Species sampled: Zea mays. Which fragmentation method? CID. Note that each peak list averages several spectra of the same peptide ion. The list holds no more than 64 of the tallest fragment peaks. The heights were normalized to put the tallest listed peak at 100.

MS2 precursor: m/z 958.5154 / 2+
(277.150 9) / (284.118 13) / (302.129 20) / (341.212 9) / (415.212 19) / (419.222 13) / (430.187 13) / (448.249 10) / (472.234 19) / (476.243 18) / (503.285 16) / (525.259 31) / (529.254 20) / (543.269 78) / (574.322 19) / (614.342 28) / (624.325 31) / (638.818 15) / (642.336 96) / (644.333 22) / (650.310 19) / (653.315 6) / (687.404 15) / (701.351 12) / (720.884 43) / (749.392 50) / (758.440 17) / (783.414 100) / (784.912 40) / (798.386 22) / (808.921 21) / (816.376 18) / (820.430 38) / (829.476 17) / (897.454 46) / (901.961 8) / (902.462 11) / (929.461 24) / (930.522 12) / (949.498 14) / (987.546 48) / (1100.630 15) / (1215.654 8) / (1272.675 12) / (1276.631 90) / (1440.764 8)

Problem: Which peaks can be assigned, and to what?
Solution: 503.285 y(5) | 574.322 y(6) | 687.404 y(7) | 758.440 y(8) | 829.476 y(9) | 930.522 y(10) | 987.546 y(11) | 1100.630 y(12) | 1215.654 y(13) | 1272.675 y(14) | 1440.764 y(16) | 720.884 y(16)++ | 749.392 y(17)++ | 784.912 y(18)++ | 820.430 y(19)++ | 901.961 y(20)++ | 277.150 b(2) | 419.222 b(4) | 476.243 b(5) | 644.333 b(7) | 701.351 b(8) | 816.376 b(9) | 929.461 b(10) | 448.249 a(5) | 949.498 prec-H2O++ | 902.462 y(20)++ isotope

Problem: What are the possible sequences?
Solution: LYAAGPAGDIGTAALASVAAR (confidence 99%)

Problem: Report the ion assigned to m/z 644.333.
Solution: m/z 644.333, ion b(7), the first 7 residues (LYAAGPA), charge 1+.

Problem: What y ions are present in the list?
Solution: y5, y6, y7, y8, y9, y10, y11, y12, y13, y14, y16, y17, y18, y19 and y20.

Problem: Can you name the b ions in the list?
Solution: b2, b4, b5, b7, b8, b9 and b10.